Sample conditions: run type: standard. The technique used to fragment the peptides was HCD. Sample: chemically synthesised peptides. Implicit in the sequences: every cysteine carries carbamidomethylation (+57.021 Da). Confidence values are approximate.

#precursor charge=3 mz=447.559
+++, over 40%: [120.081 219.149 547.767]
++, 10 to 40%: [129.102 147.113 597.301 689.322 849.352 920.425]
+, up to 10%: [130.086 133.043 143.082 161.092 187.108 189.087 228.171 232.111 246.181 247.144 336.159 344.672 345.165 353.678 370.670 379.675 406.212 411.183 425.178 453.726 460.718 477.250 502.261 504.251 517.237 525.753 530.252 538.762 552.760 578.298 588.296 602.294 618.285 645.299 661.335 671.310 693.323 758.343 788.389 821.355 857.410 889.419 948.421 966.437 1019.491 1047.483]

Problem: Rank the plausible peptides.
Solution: FVSTGRDTACVK (0.99)

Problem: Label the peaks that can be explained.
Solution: 120.081 [imm F], 129.102 [y1-H2O], 130.086 [y1-NH3], 133.043 [imm C(cam)], 147.113 [y1], 161.092 [internal ST-CO], 187.108 [internal VS], 189.087 [internal ST], 219.149 [a2], 228.171 [y2-H2O], 246.181 [y2], 247.144 [b2], 406.212 [y3], 453.726 [y8²⁺], 477.250 [y4], 504.251 [y9²⁺], 538.762 [y10-H2O²⁺], 547.767 [y10²⁺], 578.298 [y5], 588.296 [y11-H2O²⁺], 597.301 [y11²⁺], 693.323 [y6], 889.419 [y8-NH3]

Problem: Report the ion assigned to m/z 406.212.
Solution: For m/z 406.212, the assignment is y3: the last 3 residues (CVK), charge 1+.

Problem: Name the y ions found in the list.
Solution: y1, y2, y3, y4, y5, y6, y8, y9, y10 and y11.